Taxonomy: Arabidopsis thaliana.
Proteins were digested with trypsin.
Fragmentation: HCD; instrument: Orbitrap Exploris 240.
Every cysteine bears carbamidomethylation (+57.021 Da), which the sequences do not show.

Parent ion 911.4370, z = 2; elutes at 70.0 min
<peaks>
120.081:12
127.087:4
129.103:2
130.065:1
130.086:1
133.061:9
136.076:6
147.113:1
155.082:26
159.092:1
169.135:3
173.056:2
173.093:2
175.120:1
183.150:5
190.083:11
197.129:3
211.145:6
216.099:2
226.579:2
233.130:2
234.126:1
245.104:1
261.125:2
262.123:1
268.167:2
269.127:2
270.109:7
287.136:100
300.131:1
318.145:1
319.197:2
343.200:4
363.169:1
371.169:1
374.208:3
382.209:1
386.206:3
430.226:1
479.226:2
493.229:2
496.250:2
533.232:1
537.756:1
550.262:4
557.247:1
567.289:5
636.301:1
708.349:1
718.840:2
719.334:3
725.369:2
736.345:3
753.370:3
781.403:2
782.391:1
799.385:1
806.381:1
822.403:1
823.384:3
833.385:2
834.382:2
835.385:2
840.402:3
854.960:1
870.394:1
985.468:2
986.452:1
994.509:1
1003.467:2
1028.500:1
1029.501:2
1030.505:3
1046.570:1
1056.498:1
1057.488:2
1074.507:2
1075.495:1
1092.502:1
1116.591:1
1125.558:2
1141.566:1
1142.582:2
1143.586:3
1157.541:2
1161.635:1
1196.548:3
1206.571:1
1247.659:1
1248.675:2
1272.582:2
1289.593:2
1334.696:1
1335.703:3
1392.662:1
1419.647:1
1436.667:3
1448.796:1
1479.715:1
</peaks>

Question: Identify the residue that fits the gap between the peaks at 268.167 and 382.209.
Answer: The residue mass of asparagine (N) is 114.043, which matches the gap of 114.042.

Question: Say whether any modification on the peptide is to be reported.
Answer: Nope.

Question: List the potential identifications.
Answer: PVANNAWSYATNFVPGN
Confidence: 99%

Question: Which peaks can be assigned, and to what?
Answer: 120.08 F immonium; 127.09 int PG-CO; 133.06 y1; 136.08 Y immonium; 155.08 int PG; 159.09 W immonium; 169.14 a2; 173.06 y2-NH3; 173.09 int AT; 190.08 y2; 197.13 b2; 216.10 int TN; 268.17 b3; 269.13 y3-H2O; 270.11 y3-NH3; 287.14 y3; 300.13 int ANN; 363.17 int TNF; 371.17 int ANNA; 382.21 b4; 386.21 y4; 479.23 b5-NH3; 496.25 b5; 550.26 b6-NH3; 567.29 b6; 736.35 b7-NH3; 753.37 b7; 823.38 b8-NH3; 840.40 b8; 1003.47 b9; 1056.50 b10-H2O; 1074.51 b10; 1157.54 b11-H2O; 1289.59 b12; 1419.65 b13-NH3; 1436.67 b13

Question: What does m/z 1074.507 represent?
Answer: The signal at m/z 1074.507 is annotated b10: the first 10 residues (PVANNAWSYA), charge 1+.

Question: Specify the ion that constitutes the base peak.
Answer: The signal at m/z 287.136 corresponds to y3, namely the last 3 residues (PGN), charge 1+.

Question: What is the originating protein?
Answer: Chlorophyll a-b binding protein 2.1, chloroplastic (LHCB2.1, Q9SHR7), residues 249 to 265 (not unique: other genes encoding it, 1).

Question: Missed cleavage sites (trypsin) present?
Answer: Count: 0.